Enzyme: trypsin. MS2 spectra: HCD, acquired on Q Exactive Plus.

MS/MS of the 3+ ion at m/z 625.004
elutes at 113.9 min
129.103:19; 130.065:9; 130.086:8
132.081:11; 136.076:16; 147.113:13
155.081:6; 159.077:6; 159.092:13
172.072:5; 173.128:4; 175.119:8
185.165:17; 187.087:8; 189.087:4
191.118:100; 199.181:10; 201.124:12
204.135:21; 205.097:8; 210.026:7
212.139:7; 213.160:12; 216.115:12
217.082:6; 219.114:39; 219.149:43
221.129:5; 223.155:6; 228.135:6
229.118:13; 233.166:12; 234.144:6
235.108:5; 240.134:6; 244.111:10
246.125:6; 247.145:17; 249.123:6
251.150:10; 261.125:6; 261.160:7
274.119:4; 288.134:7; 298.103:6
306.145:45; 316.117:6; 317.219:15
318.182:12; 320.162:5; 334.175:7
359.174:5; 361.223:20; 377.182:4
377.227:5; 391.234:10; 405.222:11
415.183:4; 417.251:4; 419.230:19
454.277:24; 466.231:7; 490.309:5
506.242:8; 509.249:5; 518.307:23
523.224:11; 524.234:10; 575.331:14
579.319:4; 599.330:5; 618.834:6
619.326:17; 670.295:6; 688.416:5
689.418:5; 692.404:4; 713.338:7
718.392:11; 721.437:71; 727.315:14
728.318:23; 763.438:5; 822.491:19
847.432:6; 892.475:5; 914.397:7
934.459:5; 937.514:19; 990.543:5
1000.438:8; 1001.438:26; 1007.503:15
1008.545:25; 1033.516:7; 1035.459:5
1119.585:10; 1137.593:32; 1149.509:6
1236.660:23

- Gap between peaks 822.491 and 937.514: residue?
  A difference of 115.023 is observed; it matches aspartate (D), residue mass 115.027.

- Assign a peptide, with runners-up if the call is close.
  1. AFTGFIVEADTPGIHIGK 0.99

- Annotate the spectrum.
  129.103 = y(1)-H2O | 130.086 = y(1)-NH3 | 147.113 = y(1) | 155.081 = internal PG | 159.077 = internal TG | 185.165 = internal IV-CO | 189.087 = internal DT-CO | 191.118 = a(2) | 201.124 = internal VE-CO | 204.135 = y(2) | 205.097 = internal GF | 213.160 = internal IV | 217.082 = internal DT | 219.114 = b(2) | 221.129 = internal FT-CO | 223.155 = internal IH-CO | 229.118 = internal VE | 233.166 = internal FI-CO | 249.123 = internal FT | 251.150 = internal IH | 261.160 = internal FI | 288.134 = internal FTG-H2O | 298.103 = internal EAD-H2O | 306.145 = internal FTG | 316.117 = internal EAD | 317.219 = y(3) | 318.182 = internal GFI | 320.162 = b(3) | 359.174 = b(4)-H2O | 361.223 = y(7)²⁺ | 377.182 = b(4) | 405.222 = internal PGIH | 415.183 = internal VEAD | 417.251 = internal GFIV | 419.230 = internal TGFI | 454.277 = y(4) | 506.242 = b(5)-H2O | 518.307 = internal PGIHI | 575.331 = internal PGIHIG | 618.834 = y(12)²⁺ | 619.326 = precursor-NH3³⁺ | 718.392 = b(7)-H2O | 721.437 = y(7) | 822.491 = y(8) | 847.432 = b(8)-H2O | 892.475 = y(17)-H2O²⁺ | 937.514 = y(9) | 990.543 = y(10)-H2O | 1008.545 = y(10) | 1119.585 = y(11)-H2O | 1137.593 = y(11) | 1236.660 = y(12)

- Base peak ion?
  m/z 191.118 is assigned as a(2), that is, the first 2 residues (AF), charge 1+, minus CO.

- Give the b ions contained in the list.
  b2, b3 and b4.

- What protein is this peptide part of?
  Medium-chain specific acyl-CoA dehydrogenase, mitochondrial (Acadm, P45952), residues 218 to 235.

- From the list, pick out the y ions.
  y1, y2, y3, y4, y7, y8, y9, y10, y11 and y12.